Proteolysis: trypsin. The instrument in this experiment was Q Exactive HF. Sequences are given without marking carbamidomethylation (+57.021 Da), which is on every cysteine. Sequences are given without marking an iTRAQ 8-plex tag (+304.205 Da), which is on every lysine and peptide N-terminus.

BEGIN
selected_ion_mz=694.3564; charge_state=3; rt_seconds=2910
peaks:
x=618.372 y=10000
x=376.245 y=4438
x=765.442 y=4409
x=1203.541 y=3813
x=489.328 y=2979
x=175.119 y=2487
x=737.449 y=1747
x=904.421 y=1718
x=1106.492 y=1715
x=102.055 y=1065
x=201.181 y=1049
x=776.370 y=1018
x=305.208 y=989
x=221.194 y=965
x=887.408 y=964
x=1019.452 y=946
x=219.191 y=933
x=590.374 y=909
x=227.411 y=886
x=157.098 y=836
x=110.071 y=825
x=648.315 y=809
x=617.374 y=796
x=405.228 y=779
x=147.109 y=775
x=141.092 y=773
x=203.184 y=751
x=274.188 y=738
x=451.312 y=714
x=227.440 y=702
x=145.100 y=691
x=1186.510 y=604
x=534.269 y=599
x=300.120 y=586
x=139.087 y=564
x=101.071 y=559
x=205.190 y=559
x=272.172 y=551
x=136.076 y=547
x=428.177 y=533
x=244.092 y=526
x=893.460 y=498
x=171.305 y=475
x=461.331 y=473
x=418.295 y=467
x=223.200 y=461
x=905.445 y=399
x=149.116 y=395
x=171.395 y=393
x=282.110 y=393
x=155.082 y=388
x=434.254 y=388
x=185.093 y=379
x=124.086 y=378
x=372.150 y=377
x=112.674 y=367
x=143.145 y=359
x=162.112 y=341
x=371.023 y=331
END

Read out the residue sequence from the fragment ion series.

Precursor at m/z 694.3564 and 3+, hence neutral mass 2080.047 Da.

y series read C-terminus first; origin at water plus a proton (19.018):
y1 175.119: +156.101 = R
y2 274.188: +99.069 = V
y3 405.228: +131.040 = M
y4 534.269: +129.041 = E
y5 648.315: +114.046 = N
y6 776.370: +128.055 = Q
y7 904.421: +128.051 = Q
y8 1019.452: +115.031 = D
y9 1106.492: +87.040 = S
y10 1203.541: +97.049 = P
Interval from the last y ion to the full peptide (MH+): 877.51 = an unassigned stretch

From a start of one proton (1.007), the b ions read from the N-terminal end:
b1 376.245: +375.238 = A with the terminal +304.21
b2 489.328: +113.083 = L/I
b3 618.372: +129.044 = E
b4 765.442: +147.070 = F

Across the two ladders, b 765.442 to the complement of y 1203.541: 113.08 = L/I

ALEFIPSDQQNEMVR is the matched peptide, and its calculated mass is 2080.057 Da. The masses do not tell L from I, so that choice is not read from the ladders.

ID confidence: 99%
Explained peaks: 101.071 Q immonium | 102.055 E immonium | 157.098 int PS-CO | 175.119 y1 | 185.093 int PS | 244.092 int DQ | 274.188 y2 | 300.120 int PSD | 372.150 int DQQ | 376.245 b1 | 405.228 y3 | 428.177 int PSDQ | 461.331 a2 | 489.328 b2 | 534.269 y4 | 590.374 a3 | 618.372 b3 | 648.315 y5 | 737.449 a4 | 765.442 b4 | 776.370 y6 | 887.408 y7-NH3 | 904.421 y7 | 1019.452 y8 | 1106.492 y9 | 1186.510 y10-NH3 | 1203.541 y10